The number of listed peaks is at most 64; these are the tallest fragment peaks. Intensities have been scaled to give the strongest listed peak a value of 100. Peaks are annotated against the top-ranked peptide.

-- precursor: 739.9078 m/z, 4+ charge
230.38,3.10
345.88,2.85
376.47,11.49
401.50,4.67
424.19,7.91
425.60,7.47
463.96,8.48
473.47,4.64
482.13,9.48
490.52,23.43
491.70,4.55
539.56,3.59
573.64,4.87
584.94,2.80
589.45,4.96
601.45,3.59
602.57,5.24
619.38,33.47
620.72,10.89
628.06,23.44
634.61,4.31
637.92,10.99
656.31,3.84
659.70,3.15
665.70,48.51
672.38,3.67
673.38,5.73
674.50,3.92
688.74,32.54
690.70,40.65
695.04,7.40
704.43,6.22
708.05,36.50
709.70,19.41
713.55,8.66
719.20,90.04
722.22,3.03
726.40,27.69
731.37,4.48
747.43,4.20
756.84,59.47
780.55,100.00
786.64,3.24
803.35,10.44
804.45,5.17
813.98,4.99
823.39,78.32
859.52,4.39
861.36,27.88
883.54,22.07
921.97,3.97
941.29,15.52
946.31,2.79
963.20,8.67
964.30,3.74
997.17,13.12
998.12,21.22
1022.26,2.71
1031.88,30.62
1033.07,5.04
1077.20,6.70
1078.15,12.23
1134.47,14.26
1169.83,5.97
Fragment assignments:
376.47  y1 +K[TMT6plex]
490.52  y2 +N
619.38  y3 +E
690.70  y4 +A
345.88  y4^2
803.35  y5 +I
620.72  y8^2 +YIC[Carbamidomethyl]
401.50  b3^2 +[TMT6plex]-K[TMT6plex]VD
695.04  b6^2 +K[TMT6plex]N[Deamidated]D
941.29  b10^2
628.06  b10^3
665.70  b11^3 +I
719.20  b12^3 +C[Carbamidomethyl]
1134.47  b13^2 +I
756.84  b13^3
1169.83  b14^2 +A
780.55  b14^3
823.39  b15^3 +E
861.36  b16^3 +N
601.45  y3-H2O
602.57  y3-NH3
491.70  y2 13C
804.45  y5 13C
Proposed sequence: [TMT6plex]-K[TMT6plex]VDK[TMT6plex]N[Deamidated]DEAEYIC[Carbamidomethyl]IAENK[TMT6plex] - fairly confident
Modifications: a TMT 6/10/11-plex tag on the N-terminus, a TMT 6/10/11-plex tag on K1, a TMT 6/10/11-plex tag on K4, deamidation on N5, carbamidomethylation on C12 and a TMT 6/10/11-plex tag on K17
Formula: C118[13C]16H218N26[15N]4O41S
Monoisotopic mass: 2955.6035 Da
Matched intensity: 62%
Backbone bonds with an ion: 10 of 16
Protein: Neural cell adhesion molecule 1 (NCAM1, P13591)
Position in protein: 276-292
Species: Homo sapiens

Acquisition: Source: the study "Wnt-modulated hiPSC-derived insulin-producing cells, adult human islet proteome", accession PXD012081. Organism(s): Homo sapiens. Sample details: run type: fraction series; material: hiPSC-derived pancreatic endocrine cells and adult pancreatic islets (mixed in TMT pool); extract: basic pH reversed-phase peptide fraction. Digestion: trypsin. Spectra from Orbitrap Fusion, fragmentation method CID. MS2 resolution: low (0.5 m/z tolerance).